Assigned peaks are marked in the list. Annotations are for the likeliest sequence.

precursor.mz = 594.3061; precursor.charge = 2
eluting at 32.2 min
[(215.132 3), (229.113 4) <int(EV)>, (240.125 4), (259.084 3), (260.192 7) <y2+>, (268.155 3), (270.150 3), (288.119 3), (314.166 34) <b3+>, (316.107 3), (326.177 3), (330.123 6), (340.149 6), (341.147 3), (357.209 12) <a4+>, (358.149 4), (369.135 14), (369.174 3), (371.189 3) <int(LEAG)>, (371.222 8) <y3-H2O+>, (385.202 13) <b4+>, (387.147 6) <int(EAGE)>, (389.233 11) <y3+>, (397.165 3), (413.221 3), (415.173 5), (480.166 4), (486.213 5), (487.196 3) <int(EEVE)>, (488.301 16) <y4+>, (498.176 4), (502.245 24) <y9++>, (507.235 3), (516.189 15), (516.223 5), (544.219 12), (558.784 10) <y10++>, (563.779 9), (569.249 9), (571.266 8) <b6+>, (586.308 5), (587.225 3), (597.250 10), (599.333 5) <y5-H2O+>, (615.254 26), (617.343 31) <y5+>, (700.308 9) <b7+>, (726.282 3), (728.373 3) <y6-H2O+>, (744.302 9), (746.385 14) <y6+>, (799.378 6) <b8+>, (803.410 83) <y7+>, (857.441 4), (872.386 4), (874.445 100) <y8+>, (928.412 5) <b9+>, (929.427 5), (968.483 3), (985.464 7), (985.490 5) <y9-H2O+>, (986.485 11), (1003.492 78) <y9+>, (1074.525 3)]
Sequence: ALEAGEEVEKL
Confidence: high
Modified residues: none
Molecular formula: C51H86N12O20
Matched intensity: 68%
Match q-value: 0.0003
Neutral mass: 1186.598 Da
Order not shown by the fragments: K10-L11

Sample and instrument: Digestion: trypsin.